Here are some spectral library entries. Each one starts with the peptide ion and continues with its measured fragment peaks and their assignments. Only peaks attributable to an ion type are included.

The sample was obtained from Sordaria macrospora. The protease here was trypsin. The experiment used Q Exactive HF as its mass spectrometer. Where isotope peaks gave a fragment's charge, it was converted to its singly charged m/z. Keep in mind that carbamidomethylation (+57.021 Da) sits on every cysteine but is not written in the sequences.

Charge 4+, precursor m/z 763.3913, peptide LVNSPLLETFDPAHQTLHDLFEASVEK
211.144[15] internal-PL, 213.160[26] b2, 261.160[5] internal-LF, 298.175[8] internal-SPL, 299.135[5] internal-NSP
324.227[7] internal-PLL, 327.202[6] b3, 412.218[5] internal-NSPL, 414.236[5] b4, 453.269[5] internal-PLLE
462.252[6] y4, 533.292[7] y5, 662.330[7] y6, 827.409[10] y14^2+, 922.493[6] y8
1037.521[9] y9, 1174.570[10] y10, 1362.685[7] y24^2+, 1821.911[100] y16, 1936.931[20] y17
2084.017[20] y18, 2185.051[53] y19, 2296.089[16] y20-H2O, 2314.094[65] y20, 2427.181[14] y21
2620.313[9] y23-NH3, 2637.322[61] y23, 2724.347[5] y24, 2820.343[8] y25-H2O
Confidence in the match: confident, 99%

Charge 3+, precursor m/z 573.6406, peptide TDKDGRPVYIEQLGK
129.103[48] y1-H2O, 130.086[12] y1-NH3, 136.076[8] immonium Y, 147.113[17] y1, 169.134[2] internal-PV-CO
186.124[7] y2-H2O, 189.087[13] a2, 197.128[2] internal-PV, 204.134[33] y2, 217.082[12] b2
244.129[6] internal-DK, 258.109[2] internal-EQ, 317.219[12] y3, 337.167[2] b6^2+, 428.251[2] y4-NH3
445.276[3] y4, 460.204[3] b4, 516.760[7] b9^2+, 673.319[3] b6, 687.397[6] y6
693.338[3] b12-NH3^2+, 701.855[8] b12^2+, 800.424[5] y14-H2O^2+, 850.464[2] y7, 1259.712[45] y11
1274.634[25] b11, 1374.737[100] y12, 1485.811[23] y13-NH3, 1502.835[90] y13, 1617.858[39] y14
1718.906[67] precursor
Confidence in the match: confident, 99%

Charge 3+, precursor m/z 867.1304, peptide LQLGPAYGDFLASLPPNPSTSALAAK
212.103[1] internal-PN, 218.151[1] y2, 242.150[4] b2, 309.156[2] internal-PPN, 355.234[1] b3
580.347[2] b6, 743.411[3] b7, 845.477[7] y9, 915.460[5] b9, 959.514[3] y10
1044.511[3] b10-H2O, 1056.569[10] y11, 1062.527[12] b10, 1135.614[1] y12-H2O, 1136.603[2] y12-NH3
1153.622[100] y12, 1175.609[3] b11, 1315.665[6] b13-H2O, 1333.673[2] b13
Confidence in the match: confident, 99%